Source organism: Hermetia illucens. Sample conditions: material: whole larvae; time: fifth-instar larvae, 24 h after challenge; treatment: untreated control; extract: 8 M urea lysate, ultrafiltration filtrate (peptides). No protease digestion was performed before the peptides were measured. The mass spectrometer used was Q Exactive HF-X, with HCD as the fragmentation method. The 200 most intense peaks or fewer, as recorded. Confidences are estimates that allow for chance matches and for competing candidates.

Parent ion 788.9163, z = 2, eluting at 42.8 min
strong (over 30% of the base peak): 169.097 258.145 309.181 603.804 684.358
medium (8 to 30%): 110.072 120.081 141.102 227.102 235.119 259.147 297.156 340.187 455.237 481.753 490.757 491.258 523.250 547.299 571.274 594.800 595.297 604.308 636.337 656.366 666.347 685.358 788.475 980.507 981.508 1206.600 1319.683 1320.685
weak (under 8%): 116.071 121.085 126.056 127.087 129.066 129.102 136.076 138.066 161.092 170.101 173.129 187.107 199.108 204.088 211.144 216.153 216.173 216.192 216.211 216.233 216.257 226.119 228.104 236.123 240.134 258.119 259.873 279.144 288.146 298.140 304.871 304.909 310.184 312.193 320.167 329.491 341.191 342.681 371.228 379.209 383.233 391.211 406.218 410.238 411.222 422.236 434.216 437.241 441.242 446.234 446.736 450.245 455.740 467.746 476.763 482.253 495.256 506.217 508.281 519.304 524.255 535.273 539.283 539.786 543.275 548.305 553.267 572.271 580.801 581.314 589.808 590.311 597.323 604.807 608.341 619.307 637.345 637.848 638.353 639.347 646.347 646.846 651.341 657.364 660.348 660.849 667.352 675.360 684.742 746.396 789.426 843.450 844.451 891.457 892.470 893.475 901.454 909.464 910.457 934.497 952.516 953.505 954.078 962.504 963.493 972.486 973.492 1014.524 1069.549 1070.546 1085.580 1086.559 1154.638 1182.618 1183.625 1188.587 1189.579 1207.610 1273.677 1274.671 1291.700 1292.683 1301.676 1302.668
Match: HPAGAHLPQAPEIPAA
How sure: 99%
Modifications: none | Monoisotopic mass: 1575.8158 Da | Cleavages seen: 12 of 15 | Source protein: Uncharacterized protein (HERILL_LOCUS5467, A0A7R8ULW8) | Observed mass: 1575.818 Da
Annotation:
110.07,imm(H)
129.07,int. AG
141.10,int. PA-CO
161.09,y2
169.10,int. PA
170.10,int. PA 13C
199.11,int. PE-CO
211.14,int. LP
226.12,int. PQ
227.10,int. PE
228.10,int. PE 13C
235.12,b2
236.12,b2 13C
240.13,y3-H2O
258.15,y3
259.15,y3 13C
288.15,b3-H2O
297.16,int. PQA
298.14,int. APE
340.19,int. PEI
341.19,int. PEI 13C
371.23,y4
379.21,int. GAHL
391.21,b8²⁺
406.22,a5
410.24,int. LPQA
411.22,int. APEI
434.22,b5
437.24,int. PEIP
446.23,b9-H2O²⁺
446.74,b9-H2O²⁺ 13C
455.24,b9²⁺
455.74,b9²⁺ 13C
481.75,b10-H2O²⁺
482.25,b10-H2O²⁺ 13C
490.76,b10²⁺
491.26,b10²⁺ 13C
523.25,int. PQAPE
524.26,int. PQAPE 13C
539.28,b11²⁺
539.79,b11²⁺ 13C
543.28,a6
547.30,int. PAGAHL
548.31,int. PAGAHL 13C
553.27,b6-H2O
571.27,b6
594.80,b12-H2O²⁺
595.30,b12-H2O²⁺ 13C
597.32,y6
603.80,b12²⁺
604.31,b12²⁺ 13C
604.81,b12²⁺ 13C2
636.34,y13²⁺
651.34,b13-H2O²⁺
656.37,a7
657.36,a7 13C
660.35,b13²⁺
660.85,b13²⁺ 13C
666.35,b7-H2O
667.35,b7-H2O 13C
684.36,b7
685.36,b7 13C
891.46,b9-H2O
893.48,y9
909.46,b9
952.52,a10
962.50,b10-H2O
980.51,b10
981.51,b10 13C
1188.59,b12-H2O
1206.60,b12
1207.61,b12 13C
1301.68,b13-H2O
1302.67,b13-H2O 13C
1319.68,b13
1320.69,b13 13C